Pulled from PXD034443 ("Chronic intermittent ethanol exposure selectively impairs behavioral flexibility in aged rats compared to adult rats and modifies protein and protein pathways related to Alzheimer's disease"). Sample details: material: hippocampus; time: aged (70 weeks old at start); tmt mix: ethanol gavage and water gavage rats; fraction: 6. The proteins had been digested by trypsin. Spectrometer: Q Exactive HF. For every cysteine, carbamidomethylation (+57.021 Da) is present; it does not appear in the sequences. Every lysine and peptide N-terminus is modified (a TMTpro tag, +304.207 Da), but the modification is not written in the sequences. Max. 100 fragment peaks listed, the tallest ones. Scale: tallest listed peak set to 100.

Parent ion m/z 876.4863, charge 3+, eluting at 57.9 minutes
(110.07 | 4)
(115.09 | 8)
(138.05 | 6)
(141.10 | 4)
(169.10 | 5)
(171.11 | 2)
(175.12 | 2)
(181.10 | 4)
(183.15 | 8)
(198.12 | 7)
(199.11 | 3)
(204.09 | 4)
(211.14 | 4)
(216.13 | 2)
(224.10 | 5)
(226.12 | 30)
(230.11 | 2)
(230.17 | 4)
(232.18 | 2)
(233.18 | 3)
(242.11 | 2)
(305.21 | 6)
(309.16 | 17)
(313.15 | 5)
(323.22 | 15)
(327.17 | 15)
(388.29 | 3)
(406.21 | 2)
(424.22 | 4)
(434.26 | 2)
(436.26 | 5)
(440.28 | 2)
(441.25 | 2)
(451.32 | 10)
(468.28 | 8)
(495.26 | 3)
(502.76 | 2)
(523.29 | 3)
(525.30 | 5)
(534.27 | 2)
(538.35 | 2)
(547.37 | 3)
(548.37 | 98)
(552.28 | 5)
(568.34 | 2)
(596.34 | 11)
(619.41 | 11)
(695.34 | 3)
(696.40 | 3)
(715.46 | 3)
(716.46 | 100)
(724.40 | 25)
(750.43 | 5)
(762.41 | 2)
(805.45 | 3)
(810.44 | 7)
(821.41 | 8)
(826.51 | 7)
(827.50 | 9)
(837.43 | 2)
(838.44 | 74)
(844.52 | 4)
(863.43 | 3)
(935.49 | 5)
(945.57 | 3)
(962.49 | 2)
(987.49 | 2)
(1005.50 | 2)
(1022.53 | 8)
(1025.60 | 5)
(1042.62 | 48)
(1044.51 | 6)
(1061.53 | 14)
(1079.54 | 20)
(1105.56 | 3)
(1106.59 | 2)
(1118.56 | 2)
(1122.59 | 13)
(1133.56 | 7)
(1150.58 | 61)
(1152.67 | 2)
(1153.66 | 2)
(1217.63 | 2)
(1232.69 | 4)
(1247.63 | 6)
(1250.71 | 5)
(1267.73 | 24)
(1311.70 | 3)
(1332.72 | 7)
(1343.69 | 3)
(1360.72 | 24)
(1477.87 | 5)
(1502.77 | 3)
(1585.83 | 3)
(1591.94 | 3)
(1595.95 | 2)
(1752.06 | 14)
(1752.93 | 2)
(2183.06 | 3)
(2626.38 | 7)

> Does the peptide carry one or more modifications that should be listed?
Modifications to report: none.

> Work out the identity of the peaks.
451.32 -> y1 | 548.37 -> y2 | 619.41 -> y3 | 716.46 -> y4 | 844.52 -> y5 | 945.57 -> y6 | 1042.62 -> y7 | 1267.73 -> y9 | 1477.87 -> y11 | 468.28 -> b1 | 525.30 -> b2 | 596.34 -> b3 | 724.40 -> b4 | 838.44 -> b5 | 935.49 -> b6 | 1022.53 -> b7 | 1079.54 -> b8 | 1150.58 -> b9 | 1247.63 -> b10 | 1360.72 -> b11 | 1585.83 -> b13 | 827.50 -> y5-NH3 | 1025.60 -> y7-NH3 | 1152.67 -> y8-H2O | 1153.66 -> y8-NH3 | 1250.71 -> y9-NH3 | 821.41 -> b5-NH3 | 1005.50 -> b7-NH3 | 1061.53 -> b8-H2O | 1133.56 -> b9-NH3 | 1343.69 -> b11-NH3 | 440.28 -> a1 | 568.34 -> a3 | 696.40 -> a4 | 810.44 -> a5 | 1122.59 -> a9 | 1332.72 -> a11 | 141.10 -> internal AP-CO | 169.10 -> internal AP | 171.11 -> internal PT-CO | 181.10 -> internal PT-H2O | 183.15 -> internal PL-CO | 198.12 -> internal PQ-CO | 199.11 -> internal PT | 211.14 -> internal PL | 224.10 -> internal PSG-H2O | 226.12 -> internal PQ | 230.11 -> internal TQ | 242.11 -> internal PSG | 309.16 -> internal QPT-H2O | 313.15 -> internal PSGA | 327.17 -> internal QPT | 424.22 -> internal PQPT | 436.26 -> internal PLPQ | 495.26 -> internal PTQPA | 523.29 -> internal PSGAPL | 552.28 -> internal PQPTQ | 305.21 -> intact tag

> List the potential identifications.
  YGAQNPSGAPLPQPTQPAPK	99%

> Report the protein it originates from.
Ubiquitin-conjugating enzyme E2, J1 (Ube2j1, A0A8I6A9S4), residues 227 to 246.